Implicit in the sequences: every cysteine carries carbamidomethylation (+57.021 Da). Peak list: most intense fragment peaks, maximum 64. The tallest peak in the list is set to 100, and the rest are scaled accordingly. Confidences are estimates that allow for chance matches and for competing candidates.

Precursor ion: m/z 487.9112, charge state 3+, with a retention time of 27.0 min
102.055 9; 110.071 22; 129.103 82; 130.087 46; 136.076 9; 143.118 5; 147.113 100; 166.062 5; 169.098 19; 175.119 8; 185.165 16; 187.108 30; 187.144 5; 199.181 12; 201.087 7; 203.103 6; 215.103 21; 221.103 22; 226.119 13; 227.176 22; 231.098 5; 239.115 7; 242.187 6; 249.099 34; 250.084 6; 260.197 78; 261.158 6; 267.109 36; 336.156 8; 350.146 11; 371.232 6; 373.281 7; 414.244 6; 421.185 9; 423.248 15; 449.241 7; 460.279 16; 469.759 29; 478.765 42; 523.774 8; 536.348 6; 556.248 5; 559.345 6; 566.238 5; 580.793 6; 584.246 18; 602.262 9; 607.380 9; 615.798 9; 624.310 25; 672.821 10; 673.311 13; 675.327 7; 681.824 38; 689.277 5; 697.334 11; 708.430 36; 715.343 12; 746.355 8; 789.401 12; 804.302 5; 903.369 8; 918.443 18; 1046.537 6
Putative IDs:
1. VDSNKEDDVAELK (almost certain)
Theoretical neutral mass: 1460.6995 Da; Precursor error: +8.4 ppm; Explained intensity: 51%; Cleavages seen: 10 of 12; Measured neutral mass: 1460.712 Da; Order not fixed by the main ion series: A10-E11
Fragment ions:
102.055 9 "imm. E"; 110.071 22 "?"; 129.103 82 "y1-H2O"; 130.087 46 "y1-NH3"; 136.076 9 "?"; 143.118 5 "?"; 147.113 100 "y1"; 166.062 5 "?"; 169.098 19 "?"; 175.119 8 "?"; 185.165 16 "?"; 187.108 30 "a2"; 187.144 5 "?"; 199.181 12 "?"; 201.087 7 "int(AE)"; 203.103 6 "?"; 215.103 21 "b2"; 221.103 22 "?"; 226.119 13 "?"; 227.176 22 "?"; 231.098 5 "?"; 239.115 7 "?"; 242.187 6 "y2-H2O"; 249.099 34 "?"; 250.084 6 "?"; 260.197 78 "y2"; 261.158 6 "?"; 267.109 36 "?"; 336.156 8 "?"; 350.146 11 "?"; 371.232 6 "y3-H2O"; 373.281 7 "?"; 414.244 6 "?"; 421.185 9 "?"; 423.248 15 "?"; 449.241 7 "?"; 460.279 16 "y4"; 469.759 29 "?"; 478.765 42 "?"; 523.774 8 "y9++"; 536.348 6 "?"; 556.248 5 "?"; 559.345 6 "y5"; 566.238 5 "?"; 580.793 6 "y10++"; 584.246 18 "?"; 602.262 9 "?"; 607.380 9 "?"; 615.798 9 "y11-NH3++"; 624.310 25 "y11++"; 672.821 10 "y12-H2O++"; 673.311 13 "b6"; 675.327 7 "?"; 681.824 38 "y12++"; 689.277 5 "?"; 697.334 11 "?"; 708.430 36 "?"; 715.343 12 "?"; 746.355 8 "?"; 789.401 12 "y7"; 804.302 5 "?"; 903.369 8 "b8"; 918.443 18 "y8"; 1046.537 6 "y9"

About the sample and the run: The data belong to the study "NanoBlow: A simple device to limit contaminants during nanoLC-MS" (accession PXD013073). The sample material stems from Mus musculus. Proteolytic enzyme: trypsin. The instrument in this experiment was Q Exactive; ions were fragmented by HCD.